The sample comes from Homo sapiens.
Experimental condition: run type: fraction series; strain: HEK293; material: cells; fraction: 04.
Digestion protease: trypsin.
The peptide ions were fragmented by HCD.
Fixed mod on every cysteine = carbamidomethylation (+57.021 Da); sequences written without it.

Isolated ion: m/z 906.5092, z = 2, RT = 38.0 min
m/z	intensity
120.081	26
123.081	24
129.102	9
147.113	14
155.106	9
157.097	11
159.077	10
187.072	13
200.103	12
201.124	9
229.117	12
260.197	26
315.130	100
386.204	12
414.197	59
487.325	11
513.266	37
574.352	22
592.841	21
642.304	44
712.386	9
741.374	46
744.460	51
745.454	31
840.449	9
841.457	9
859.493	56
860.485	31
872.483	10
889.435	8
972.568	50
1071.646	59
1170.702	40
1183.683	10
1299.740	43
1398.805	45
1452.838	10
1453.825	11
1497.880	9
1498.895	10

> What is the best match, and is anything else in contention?
DAQVVQ[Deamidated]VVLDGLSNILK (confidence 99%)

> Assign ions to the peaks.
147.11 y1 | 260.20 y2 | 487.33 y4 | 574.35 y5 | 744.46 y7 | 859.49 y8 | 972.57 y9 | 1071.65 y10 | 1170.70 y11 | 1299.74 y12 | 1398.81 y13 | 1497.88 y14 | 187.07 b2 | 315.13 b3 | 414.20 b4 | 513.27 b5 | 642.30 b6 | 741.37 b7 | 840.45 b8 | 129.10 y1-H2O | 159.08 a2 | 386.20 a4 | 200.10 internal AQ | 201.12 internal LS | 229.12 internal VQ[Deamidated] | 841.46 b8+i | 1498.90 y14+i

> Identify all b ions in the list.
b2, b3, b4, b5, b6, b7 and b8.